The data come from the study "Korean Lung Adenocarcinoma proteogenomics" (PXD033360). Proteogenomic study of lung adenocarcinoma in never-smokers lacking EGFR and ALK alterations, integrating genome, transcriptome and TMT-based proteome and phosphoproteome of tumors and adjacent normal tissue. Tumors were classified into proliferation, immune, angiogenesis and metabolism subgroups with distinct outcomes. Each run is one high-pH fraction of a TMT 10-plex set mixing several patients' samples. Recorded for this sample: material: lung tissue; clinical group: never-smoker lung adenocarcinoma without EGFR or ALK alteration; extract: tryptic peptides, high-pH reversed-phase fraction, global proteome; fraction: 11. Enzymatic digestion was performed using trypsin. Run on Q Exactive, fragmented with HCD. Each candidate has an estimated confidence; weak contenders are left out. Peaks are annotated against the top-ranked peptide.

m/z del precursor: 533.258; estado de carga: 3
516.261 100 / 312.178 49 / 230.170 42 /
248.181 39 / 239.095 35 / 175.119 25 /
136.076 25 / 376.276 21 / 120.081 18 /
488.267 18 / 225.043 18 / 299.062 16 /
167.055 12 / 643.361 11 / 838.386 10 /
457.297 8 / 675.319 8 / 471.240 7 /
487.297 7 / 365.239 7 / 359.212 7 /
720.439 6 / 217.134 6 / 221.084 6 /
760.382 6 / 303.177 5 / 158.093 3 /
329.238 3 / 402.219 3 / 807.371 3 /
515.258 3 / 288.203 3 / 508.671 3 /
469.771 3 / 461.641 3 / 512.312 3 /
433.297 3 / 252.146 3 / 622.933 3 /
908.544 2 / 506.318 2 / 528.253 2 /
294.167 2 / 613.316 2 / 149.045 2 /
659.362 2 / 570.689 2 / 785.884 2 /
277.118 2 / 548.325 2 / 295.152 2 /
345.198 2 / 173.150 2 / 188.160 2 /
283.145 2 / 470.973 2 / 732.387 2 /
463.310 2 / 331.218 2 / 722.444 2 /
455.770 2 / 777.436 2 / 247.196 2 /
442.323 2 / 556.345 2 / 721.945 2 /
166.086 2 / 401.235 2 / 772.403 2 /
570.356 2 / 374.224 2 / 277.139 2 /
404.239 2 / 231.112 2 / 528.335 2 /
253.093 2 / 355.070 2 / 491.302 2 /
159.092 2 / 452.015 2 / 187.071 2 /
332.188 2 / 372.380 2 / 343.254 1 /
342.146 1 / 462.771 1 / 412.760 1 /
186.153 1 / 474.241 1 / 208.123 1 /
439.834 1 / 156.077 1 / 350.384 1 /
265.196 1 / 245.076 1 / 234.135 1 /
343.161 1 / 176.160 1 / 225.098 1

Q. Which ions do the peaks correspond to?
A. 175.119 is y1 +R, 312.178 is y2 +H, 528.253 is y4 +TD, 675.319 is y5 +F, 838.386 is y6 +Y, 345.198 is b1 +[TMT6plex]-D, 402.219 is b2 +G, 516.261 is b3 +N, 613.316 is b4 +P, 760.382 is b5 +F, 158.093 is y1-NH3, 294.167 is y2-H2O, 295.152 is y2-NH3, 374.224 is a2, 488.267 is a3, 732.387 is a5, 225.098 is internal DH-CO, 253.093 is internal DH, 120.081 is imm F, 136.076 is imm Y, 230.170 is cleaved tag

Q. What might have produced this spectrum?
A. [TMT6plex]-DGNPFYFTDHR [firm]

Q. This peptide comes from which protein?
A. Neural cell adhesion molecule L1-like protein (CHL1, O00533), residues 72 to 82.

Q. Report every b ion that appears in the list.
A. b1, b2, b3, b4 and b5.